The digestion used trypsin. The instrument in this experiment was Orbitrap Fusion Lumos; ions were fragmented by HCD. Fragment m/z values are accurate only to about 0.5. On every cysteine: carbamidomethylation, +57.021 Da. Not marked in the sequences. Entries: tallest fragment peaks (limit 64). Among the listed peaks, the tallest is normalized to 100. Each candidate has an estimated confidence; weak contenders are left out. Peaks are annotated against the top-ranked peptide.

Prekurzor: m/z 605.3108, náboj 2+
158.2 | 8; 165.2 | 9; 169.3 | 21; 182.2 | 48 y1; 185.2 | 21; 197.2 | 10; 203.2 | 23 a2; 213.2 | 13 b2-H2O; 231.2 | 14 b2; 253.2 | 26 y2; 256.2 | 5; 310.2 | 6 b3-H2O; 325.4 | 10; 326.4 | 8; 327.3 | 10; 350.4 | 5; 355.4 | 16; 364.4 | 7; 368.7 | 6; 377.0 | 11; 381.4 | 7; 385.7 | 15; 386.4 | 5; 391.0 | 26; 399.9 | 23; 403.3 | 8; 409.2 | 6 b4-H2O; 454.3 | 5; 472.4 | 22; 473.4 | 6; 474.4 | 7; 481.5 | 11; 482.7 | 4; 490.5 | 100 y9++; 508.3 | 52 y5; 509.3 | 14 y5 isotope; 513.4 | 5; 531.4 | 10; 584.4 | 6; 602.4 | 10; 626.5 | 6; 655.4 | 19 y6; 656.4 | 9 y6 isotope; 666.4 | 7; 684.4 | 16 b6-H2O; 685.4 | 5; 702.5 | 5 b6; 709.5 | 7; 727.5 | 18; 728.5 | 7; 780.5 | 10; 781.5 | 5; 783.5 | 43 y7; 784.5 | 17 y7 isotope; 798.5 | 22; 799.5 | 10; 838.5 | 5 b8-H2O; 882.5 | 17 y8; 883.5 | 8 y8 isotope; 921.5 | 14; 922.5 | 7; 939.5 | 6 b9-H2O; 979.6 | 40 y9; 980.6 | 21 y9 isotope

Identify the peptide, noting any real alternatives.
ETPVKFPGTAY, firm, 99%

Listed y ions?
y1, y2, y5, y6, y7, y8 and y9.

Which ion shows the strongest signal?
It is y9++ at m/z 490.5: the last 9 residues (PVKFPGTAY), charge 2+.

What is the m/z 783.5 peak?
The signal at m/z 783.5 is annotated y7: the last 7 residues (KFPGTAY), charge 1+.

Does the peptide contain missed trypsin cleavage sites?
The sequence shows 1: after K5.